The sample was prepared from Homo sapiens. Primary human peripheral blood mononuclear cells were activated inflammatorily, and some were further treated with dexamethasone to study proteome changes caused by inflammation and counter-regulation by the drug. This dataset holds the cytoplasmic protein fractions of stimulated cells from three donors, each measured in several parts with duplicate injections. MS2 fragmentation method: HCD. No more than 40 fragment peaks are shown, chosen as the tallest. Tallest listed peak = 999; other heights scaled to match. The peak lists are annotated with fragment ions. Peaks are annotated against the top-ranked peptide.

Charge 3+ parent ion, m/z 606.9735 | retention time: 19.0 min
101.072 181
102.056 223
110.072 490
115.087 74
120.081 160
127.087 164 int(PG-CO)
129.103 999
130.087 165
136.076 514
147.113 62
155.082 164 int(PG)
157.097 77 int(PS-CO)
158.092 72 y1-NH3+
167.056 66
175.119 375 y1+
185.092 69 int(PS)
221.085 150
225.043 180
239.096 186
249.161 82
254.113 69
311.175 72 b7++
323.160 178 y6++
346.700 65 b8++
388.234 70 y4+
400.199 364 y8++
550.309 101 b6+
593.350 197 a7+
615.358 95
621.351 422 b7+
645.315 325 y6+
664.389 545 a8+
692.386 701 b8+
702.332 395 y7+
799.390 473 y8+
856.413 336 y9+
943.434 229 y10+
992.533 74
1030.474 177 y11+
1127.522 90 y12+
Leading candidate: PRAPGAAAPSSGPGPC(+57.02)AAAR
Reliability: 99%
Modifications: carbamidomethylation on C16 | Monoisotopic mass: 1817.8955 Da | Mass error: +1.7 ppm | Explained intensity: 60% | Bonds covered: 11 of 19 | Observed mass: 1817.899 Da | Stretches of unproven order: P1-A6, P15-C16